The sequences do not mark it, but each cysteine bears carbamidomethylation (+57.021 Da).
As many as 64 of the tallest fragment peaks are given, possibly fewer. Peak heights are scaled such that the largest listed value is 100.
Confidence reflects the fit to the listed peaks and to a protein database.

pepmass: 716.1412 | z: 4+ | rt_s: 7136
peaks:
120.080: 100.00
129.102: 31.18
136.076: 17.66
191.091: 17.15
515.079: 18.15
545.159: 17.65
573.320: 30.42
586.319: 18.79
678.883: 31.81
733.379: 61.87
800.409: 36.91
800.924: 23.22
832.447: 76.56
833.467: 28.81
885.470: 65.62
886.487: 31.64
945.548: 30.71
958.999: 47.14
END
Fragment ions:
mz,ion
573.320,y5
678.883,y12^2+
800.409,y14^2+
885.470,y16^2+
958.999,y17^2+
586.319,b6
733.379,b7
832.447,b8
945.548,b9
129.102,y1-H2O
120.080,F immonium
Match: KVEGTAFVIFGIQDGEQRISLPESLK - 90%
Bond coverage: 8 of 25
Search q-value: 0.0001
From protein: Complement C3 (C3, P01024)
Stretches of unproven order: K1-A6, G11-I12, Q13-D14, G15-L21, P22-K26

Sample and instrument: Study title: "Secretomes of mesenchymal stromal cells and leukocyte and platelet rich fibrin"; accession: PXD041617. The specimen is from Homo sapiens. For digestion, trypsin was used. Instrument and fragmentation method: LTQ Orbitrap Elite, HCD.